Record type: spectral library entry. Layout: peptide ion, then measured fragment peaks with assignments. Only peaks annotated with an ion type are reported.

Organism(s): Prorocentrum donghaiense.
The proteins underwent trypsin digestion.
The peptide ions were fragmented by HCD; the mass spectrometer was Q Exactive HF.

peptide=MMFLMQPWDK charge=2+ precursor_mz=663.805
101.071 | 5.5 "imm(Q)"
104.053 | 46.2 "imm(M)"
120.081 | 49.5 "imm(F)"
129.102 | 8.6 "y1-H2O"
130.086 | 6.2 "y1-NH3"
147.113 | 12.2 "y1"
159.092 | 6.2 "imm(W)"
217.137 | 2.7 "int. LM-CO"
226.119 | 2.5 "int. QP"
233.164 | 21.3 "int. FL-CO"
235.093 | 82.2 "a2"
245.131 | 3.5 "int. LM"
251.120 | 8.9 "int. MF-CO"
256.144 | 8.9 "int. PW-CO"
260.107 | 10.9 "int. MQ"
261.159 | 17.5 "int. FL"
262.139 | 19.6 "y2"
263.088 | 65.7 "b2"
279.116 | 10.0 "int. MF"
284.139 | 14.3 "int. PW"
302.112 | 2.4 "int. WD"
373.188 | 3.5 "int. LMQ"
392.199 | 10.9 "int. MFL"
399.165 | 20.4 "int. PWD"
410.156 | 25.1 "b3"
412.197 | 2.1 "int. QPW"
448.220 | 9.9 "y3"
495.244 | 2.4 "a4"
520.258 | 3.1 "int. FLMQ"
523.241 | 2.9 "b4"
527.263 | 6.1 "y4-H2O"
545.271 | 100.0 "y4"
655.320 | 9.7 "y5-H2O"
656.305 | 17.0 "y5-NH3"
673.328 | 4.9 "y5"
804.368 | 25.0 "y6"
917.452 | 19.1 "y7"
1064.519 | 22.4 "y8"
1195.564 | 4.3 "y9"
Reliability: 99%